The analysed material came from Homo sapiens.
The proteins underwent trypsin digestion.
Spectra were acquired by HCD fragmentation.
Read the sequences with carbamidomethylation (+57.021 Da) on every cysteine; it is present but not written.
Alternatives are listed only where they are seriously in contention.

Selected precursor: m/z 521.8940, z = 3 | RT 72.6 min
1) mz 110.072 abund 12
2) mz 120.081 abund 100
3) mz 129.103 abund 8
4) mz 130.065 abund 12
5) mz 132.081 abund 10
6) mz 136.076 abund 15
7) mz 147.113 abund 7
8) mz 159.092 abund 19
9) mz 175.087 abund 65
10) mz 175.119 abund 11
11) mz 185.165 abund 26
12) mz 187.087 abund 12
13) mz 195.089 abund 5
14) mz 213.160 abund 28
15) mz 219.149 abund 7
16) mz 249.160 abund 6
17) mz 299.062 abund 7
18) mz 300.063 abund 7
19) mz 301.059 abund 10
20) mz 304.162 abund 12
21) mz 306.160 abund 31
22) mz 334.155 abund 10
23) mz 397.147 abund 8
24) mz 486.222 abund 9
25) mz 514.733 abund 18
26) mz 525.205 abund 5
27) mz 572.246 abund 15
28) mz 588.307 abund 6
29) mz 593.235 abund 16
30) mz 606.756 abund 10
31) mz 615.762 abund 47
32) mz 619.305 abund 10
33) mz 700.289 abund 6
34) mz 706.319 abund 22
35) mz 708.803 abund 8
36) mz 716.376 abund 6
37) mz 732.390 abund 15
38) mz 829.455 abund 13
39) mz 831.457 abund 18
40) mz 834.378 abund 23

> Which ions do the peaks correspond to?
y1 +R 175.119, y2 +E 304.162, y5 +LCE 706.319, y6 +Q 834.378, y8++ +GH 514.733, y9++ +N(deam) 572.246, y10++ +S 615.762, y11++ +W 708.803, b2 +FW 334.155, b5 +SN(deam)G 593.235, b8++ +HQL 486.222, y10-H2O++ 606.756, y11-NH3++ 700.289, a2 306.160, internal GH 195.089, internal SN(deam)GH 397.147, Imm-H 110.072, Imm-F 120.081, Imm-W 159.092

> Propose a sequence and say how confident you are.
FWSN(deam)GHQLCEER
Reliability: confident

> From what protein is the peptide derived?
Nonsense-mediated mRNA decay factor SMG8 (SMG8, Q8ND04), residues 558 to 569.

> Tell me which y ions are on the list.
y1, y2, y5, y6, y8, y9, y10 and y11.

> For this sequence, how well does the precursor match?
Since the calculated m/z is 521.8930, the error works out to +1.9 ppm.